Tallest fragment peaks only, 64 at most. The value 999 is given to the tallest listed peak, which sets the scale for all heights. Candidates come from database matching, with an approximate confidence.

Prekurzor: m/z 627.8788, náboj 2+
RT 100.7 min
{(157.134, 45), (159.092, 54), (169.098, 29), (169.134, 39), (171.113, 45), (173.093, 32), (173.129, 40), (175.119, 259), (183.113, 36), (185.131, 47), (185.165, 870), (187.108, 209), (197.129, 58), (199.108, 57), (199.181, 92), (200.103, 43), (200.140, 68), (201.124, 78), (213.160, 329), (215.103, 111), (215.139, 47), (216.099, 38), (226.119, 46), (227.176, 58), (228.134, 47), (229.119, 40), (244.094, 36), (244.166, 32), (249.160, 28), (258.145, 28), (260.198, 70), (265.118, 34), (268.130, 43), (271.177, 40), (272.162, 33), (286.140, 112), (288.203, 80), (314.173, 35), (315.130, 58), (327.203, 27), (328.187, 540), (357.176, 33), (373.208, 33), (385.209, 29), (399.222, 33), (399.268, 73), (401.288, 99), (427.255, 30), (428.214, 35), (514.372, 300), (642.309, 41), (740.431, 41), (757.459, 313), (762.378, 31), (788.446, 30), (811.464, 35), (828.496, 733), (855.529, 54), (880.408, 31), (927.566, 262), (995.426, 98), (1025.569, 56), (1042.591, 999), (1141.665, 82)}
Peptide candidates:
1. LVDVAQDIIIR | 99%
PTMs: none
Calculated monoisotopic mass: 1253.7343 Da
Share of listed intensity explained: 82%
Ion assignments:
internal VA	171.113
y1	175.119
a2	185.165
internal VD-CO	187.108
internal II-CO	199.181
internal AQ	200.103
internal DI-CO	201.124
b2	213.160
internal VD	215.103
internal QD-CO	216.099
internal II	227.176
internal DI	229.119
internal QD	244.094
y2-NH3	271.177
internal DVA	286.140
y2	288.203
internal VDV	314.173
internal AQD	315.130
b3	328.187
internal QDI	357.176
internal VDVA	385.209
y3	401.288
b4	427.255
internal AQDI	428.214
y4	514.372
y6-NH3	740.431
y6	757.459
y7-NH3	811.464
y7	828.496
y8	927.566
y9-NH3	1025.569
y9	1042.591
y10	1141.665

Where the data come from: Digest: trypsin. The experiment used Q Exactive as its mass spectrometer.